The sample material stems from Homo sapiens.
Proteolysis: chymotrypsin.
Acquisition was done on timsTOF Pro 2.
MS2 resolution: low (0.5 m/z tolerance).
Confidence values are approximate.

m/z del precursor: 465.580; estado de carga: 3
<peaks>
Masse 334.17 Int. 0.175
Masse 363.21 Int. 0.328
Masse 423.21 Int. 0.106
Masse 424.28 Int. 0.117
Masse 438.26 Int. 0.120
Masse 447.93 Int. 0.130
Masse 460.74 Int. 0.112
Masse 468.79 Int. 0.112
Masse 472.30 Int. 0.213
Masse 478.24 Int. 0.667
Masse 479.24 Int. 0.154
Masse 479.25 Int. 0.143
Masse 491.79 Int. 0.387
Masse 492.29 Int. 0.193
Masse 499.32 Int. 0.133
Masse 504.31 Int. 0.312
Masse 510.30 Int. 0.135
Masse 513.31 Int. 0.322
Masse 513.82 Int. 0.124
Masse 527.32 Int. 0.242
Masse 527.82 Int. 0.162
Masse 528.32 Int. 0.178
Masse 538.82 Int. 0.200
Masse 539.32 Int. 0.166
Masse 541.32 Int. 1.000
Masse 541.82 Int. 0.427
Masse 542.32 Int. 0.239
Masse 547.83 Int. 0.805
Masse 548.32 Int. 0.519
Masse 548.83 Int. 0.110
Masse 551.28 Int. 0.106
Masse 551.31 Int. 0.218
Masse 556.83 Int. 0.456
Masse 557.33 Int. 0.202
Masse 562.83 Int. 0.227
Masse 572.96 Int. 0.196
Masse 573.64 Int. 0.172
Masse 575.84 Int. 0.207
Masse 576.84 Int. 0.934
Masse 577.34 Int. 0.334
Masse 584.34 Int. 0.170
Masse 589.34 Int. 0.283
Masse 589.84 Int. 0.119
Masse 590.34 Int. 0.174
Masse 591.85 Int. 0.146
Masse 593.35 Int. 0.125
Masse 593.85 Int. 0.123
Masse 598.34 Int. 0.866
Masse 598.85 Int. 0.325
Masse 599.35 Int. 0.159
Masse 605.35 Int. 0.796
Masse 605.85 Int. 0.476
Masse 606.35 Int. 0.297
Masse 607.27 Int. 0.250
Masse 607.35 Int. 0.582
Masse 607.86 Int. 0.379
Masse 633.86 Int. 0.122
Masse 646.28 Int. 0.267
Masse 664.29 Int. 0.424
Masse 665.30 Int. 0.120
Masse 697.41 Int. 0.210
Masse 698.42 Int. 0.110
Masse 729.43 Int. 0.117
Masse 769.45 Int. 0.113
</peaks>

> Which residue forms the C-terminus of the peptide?
Y, that is, tyrosine.

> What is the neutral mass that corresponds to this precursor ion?
1393.718 Da, calculated as (m/z − 1.00728) × 3.

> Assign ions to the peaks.
* 472.30 = b4
* 729.43 = b6 +RT
* 478.24 = b8++ +PQ
* 556.83 = b10++ +AS
* 607.35 = b11++ +T

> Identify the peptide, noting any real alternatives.
EKITRTPQASTY, secure, 99%

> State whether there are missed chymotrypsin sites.
No missed sites.

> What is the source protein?
Microtubule-associated protein 1B (MAP1B, P46821), residues 2046 to 2057.

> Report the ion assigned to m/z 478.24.
m/z 478.24, ion b8++, the first 8 residues (EKITRTPQ), charge 2+.